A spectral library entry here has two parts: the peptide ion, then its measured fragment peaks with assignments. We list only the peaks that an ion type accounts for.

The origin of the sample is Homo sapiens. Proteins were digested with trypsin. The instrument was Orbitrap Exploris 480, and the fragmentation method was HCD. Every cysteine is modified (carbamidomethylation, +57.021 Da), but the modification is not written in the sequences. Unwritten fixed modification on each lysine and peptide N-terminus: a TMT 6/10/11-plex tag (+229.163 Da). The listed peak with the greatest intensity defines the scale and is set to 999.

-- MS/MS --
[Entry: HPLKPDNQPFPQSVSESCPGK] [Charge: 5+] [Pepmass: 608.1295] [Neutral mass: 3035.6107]
[110.071] 145 H immonium
[133.043] 240 C(cam) immonium
[198.124] 44 internal QP-CO
[199.071] 48 internal SE-H2O
[217.081] 60 internal SE
[226.119] 180 internal QP
[230.170] 235 cleaved tag
[265.679] 327 y3^2+
[295.140] 151 internal PQS-H2O
[313.150] 114 internal PQS
[339.233] 37 a1
[367.230] 237 b1
[376.276] 202 y1
[420.921] 38 b7^3+
[421.255] 51 b7^3+ isotope
[433.297] 360 y2
[455.187] 38 internal PDNQ
[463.606] 296 b8^3+
[467.816] 349 b4^2+
[495.956] 77 b9^3+
[530.350] 999 y3
[544.977] 68 b10^3+
[568.405] 41 internal PLK
[573.857] 124 b6^2+
[630.875] 138 b7^2+
[686.399] 42 b8-NH3^2+
[690.381] 64 y4
[694.906] 544 b8^2+
[743.428] 72 b9^2+
[777.414] 54 y5
[808.463] 40 b10-NH3^2+
[816.965] 481 b10^2+
[929.526] 41 b12^2+
[934.628] 29 b4
[964.035] 50 b13-H2O^2+
[993.480] 73 y7
[1179.583] 34 y9
Match confidence: 99%

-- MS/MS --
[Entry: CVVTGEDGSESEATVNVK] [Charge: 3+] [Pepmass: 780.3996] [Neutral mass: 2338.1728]
[133.043] 90 C(cam) immonium
[187.072] 76 internal GE
[199.071] 149 internal SE-H2O
[217.081] 184 internal SE
[230.170] 999 cleaved tag
[288.118] 76 internal TGE
[302.098] 67 internal GED
[376.276] 823 y1
[390.199] 90 b1
[475.346] 261 y2
[489.270] 257 b2
[572.359] 78 y3-NH3
[588.338] 628 b3
[589.390] 844 y3
[688.457] 297 y4
[746.416] 238 b5
[789.503] 291 y5
[847.460] 71 a6
[860.549] 239 y6
[875.453] 288 b6
[990.476] 239 b7
[1047.485] 209 b8
[1116.523] 121 b9-H2O
[1134.537] 123 b9
[1263.571] 75 b10
[1264.572] 96 b10 isotope
[1350.624] 74 b11
Match confidence: 99%

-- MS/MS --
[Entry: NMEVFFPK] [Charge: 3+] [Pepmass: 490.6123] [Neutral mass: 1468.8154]
[120.081] 999 F immonium
[230.169] 260 cleaved tag
[237.167] 99 y2^2+
[376.275] 295 y1
[473.329] 594 y2
[475.251] 91 b2
[604.292] 426 b3
[675.369] 87 a4
[703.366] 299 b4
[850.438] 82 b5
Match confidence: 99%